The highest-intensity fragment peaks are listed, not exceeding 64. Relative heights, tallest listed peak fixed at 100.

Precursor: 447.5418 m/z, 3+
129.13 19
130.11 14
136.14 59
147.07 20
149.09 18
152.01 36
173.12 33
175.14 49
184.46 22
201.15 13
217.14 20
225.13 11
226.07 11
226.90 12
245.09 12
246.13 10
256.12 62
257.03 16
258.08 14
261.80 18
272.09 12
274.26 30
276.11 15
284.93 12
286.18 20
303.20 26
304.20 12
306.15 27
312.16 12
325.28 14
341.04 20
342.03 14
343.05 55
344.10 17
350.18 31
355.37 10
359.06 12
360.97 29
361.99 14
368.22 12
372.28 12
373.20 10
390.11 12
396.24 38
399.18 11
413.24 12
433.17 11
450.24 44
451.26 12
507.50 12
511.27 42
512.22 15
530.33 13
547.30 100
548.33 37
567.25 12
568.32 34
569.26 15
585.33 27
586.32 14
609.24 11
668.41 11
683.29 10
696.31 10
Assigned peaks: 175.14 is y1; 303.20 is y2; 450.24 is y3; 547.30 is y4; 274.26 is y4^2; 609.24 is b5; 286.18 is y2-NH3; 530.33 is y4-NH3; 396.24 is b4-H3PO4; 568.32 is b6-H3PO4; 696.31 is b7-H3PO4; 256.12 is b2 or b5-H3PO4^2; 451.26 is y3 isotope; 548.33 is y4 isotope; 569.26 is b6-H3PO4 isotope
Call: RVS[Phospho]ADGQPFQR
Reliability: firm, 99%
Modified residues: phosphorylation on S3 | Molecular formula: C53H86N19O20P | Calculated monoisotopic mass: 1339.6034 Da | Taxon: Mus musculus | Order taken from the database: R1-D5, G6-Q7

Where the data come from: Source organism: Mus musculus. Instrument = Orbitrap Fusion Lumos. Fragment m/z values are accurate only to about 0.5.